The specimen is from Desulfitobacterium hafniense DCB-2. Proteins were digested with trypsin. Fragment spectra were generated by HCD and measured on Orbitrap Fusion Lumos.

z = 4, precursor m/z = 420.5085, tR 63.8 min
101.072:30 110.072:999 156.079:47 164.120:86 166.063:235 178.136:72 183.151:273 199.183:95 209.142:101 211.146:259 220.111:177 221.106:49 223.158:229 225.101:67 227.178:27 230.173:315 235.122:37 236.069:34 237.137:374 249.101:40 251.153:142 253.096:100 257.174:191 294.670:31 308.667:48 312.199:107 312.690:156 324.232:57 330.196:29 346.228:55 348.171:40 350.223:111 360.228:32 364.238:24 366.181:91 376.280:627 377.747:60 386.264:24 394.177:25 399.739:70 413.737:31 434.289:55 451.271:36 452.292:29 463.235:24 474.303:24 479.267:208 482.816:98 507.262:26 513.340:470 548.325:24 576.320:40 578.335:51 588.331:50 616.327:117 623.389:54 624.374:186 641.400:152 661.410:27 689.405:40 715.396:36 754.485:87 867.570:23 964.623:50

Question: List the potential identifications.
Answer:
- VHILDHPLIQHK(tmt) (0.99)

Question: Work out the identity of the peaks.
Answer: 101.072 [Imm-Q], 110.072 [Imm-H], 183.151 [internal PL-28], 199.183 [internal IL-28], 209.142 [a2], 211.146 [internal PL], 223.158 [internal HI-28], 225.101 [internal DH-28], 227.178 [internal IL], 230.173 [cleaved tag], 235.122 [internal HP], 237.137 [b2], 251.153 [internal HI], 253.096 [internal DH], 257.174 [y2^2+], 312.690 [y3-17^2+], 324.232 [internal PLI], 350.223 [b3], 364.238 [internal HIL], 366.181 [internal LDH], 376.280 [y1], 377.747 [y4^2+], 434.289 [y5^2+], 452.292 [internal PLIQ], 463.235 [internal LDHP], 474.303 [y6-17^2+], 479.267 [internal HILD], 482.816 [y6^2+], 513.340 [y2], 578.335 [b5], 623.389 [y3-18], 624.374 [y3-17], 641.400 [y3], 715.396 [b6], 754.485 [y4], 867.570 [y5], 964.623 [y6]